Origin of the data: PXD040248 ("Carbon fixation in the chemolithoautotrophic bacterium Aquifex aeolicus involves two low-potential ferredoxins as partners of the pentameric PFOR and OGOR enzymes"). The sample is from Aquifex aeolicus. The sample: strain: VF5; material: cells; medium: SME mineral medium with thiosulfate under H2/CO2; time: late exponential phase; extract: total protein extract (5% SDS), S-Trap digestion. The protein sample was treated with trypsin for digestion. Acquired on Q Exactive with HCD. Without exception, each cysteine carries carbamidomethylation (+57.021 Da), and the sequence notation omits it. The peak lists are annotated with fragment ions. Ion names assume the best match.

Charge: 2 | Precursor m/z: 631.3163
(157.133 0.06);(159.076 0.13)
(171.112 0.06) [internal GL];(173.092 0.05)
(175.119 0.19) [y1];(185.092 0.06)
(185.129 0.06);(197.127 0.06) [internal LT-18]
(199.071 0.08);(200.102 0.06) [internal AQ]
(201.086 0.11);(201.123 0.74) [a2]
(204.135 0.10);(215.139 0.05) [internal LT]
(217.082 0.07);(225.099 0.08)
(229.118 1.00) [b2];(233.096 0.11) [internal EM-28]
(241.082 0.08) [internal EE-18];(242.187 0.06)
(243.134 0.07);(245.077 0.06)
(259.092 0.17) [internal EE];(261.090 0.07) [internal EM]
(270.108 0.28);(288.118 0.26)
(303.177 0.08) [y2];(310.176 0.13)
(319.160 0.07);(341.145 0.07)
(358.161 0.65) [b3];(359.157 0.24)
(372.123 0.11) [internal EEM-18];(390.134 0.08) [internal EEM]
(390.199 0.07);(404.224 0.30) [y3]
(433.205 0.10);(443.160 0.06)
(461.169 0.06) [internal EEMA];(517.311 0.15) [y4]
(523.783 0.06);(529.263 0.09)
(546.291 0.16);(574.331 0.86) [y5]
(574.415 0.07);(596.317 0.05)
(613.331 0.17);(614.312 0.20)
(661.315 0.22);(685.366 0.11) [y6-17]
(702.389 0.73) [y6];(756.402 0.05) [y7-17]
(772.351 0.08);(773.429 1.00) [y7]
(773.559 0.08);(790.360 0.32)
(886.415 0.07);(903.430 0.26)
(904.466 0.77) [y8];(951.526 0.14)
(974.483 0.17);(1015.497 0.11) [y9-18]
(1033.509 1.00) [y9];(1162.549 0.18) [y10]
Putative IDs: {"VEEMAQGLTQR": "almost certain"}
Formula: C51H88N16O19S
Precursor error: +3.8 ppm
Share of listed intensity explained: 67%
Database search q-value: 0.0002
Source protein: Probable S-adenosylmethionine synthase (mat, O67275)
Position in protein: 240-250
Organism: Aquifex aeolicus
Neutral mass: 1260.618 Da
Residues the ladder does not order: none